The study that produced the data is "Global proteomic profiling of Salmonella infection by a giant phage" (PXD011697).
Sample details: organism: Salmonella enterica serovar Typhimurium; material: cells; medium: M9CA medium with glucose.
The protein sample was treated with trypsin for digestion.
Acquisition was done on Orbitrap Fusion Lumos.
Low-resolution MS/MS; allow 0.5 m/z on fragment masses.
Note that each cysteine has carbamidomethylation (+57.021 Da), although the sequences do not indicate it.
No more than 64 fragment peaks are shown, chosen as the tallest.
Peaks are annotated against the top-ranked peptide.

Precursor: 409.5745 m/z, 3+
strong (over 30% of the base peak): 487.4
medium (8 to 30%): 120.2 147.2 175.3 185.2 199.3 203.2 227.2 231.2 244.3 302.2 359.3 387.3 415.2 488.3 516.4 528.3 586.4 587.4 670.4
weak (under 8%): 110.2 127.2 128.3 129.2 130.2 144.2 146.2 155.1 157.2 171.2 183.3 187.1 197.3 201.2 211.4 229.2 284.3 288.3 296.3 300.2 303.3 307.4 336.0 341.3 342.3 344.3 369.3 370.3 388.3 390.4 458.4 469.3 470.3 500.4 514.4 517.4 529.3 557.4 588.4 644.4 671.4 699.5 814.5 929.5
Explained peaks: y1-H2O 129.2 | y1 147.2 | a2 199.3 | b2 227.2 | y4 2+ 244.3 | y3 390.4 | y4-H2O 469.3 | y4-NH3 470.3 | y4 487.4 | y4 iso1 488.3 | b5 528.3 | y10 2+ 557.4 | y5 586.4 | y6 699.5 | y7 814.5 | y8 929.5
Possible peptides: {"LLADDLVPSRK": "65%", "LLADDIVPSRK": "30%"}
Measured neutral mass: 1225.702 Da